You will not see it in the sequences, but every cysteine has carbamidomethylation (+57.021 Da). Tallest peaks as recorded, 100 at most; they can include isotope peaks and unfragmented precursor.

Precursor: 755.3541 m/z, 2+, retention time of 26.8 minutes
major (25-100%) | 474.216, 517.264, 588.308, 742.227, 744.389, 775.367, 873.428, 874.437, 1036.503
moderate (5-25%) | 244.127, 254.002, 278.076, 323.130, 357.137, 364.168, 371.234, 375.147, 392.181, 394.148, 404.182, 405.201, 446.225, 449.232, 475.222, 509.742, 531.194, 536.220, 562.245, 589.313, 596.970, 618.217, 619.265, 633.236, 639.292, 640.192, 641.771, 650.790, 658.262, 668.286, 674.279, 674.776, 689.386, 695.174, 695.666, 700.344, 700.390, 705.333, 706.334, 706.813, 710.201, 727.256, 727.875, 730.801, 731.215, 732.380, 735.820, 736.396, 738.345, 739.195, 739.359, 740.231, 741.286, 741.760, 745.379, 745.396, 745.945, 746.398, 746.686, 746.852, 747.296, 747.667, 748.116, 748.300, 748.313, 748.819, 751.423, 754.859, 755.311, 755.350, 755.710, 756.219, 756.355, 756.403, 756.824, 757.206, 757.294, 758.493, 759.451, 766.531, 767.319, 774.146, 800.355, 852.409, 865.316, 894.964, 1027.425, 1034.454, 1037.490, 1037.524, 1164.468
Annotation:
  404.182 y4
  517.264 y5 +I
  588.308 y6 +A
  744.389 y8 +GV
  873.428 y9 +E
  1036.503 y10 +Y
  375.147 b4
  474.216 b5 +V
  509.742 y10-H2O 2+
  357.137 b4-H2O
  619.265 b6-H2O
  748.313 b7-H2O
  746.852 precursor-NH3 2+
  755.350 precursor 2+
  475.222 b5 M+1
  589.313 y6 M+1
  745.396 y8 M+1
  874.437 y9 M+1
Assignment: TTDGVYEGVAIGGDR
Certainty: 99%
Modifications: none
Intensity explained: 32%
Measured neutral mass: 1508.694 Da

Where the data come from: Sample conditions: organism: Macaca fascicularis; material: sperm. enzyme=trypsin. The peptides were measured on timsTOF Pro.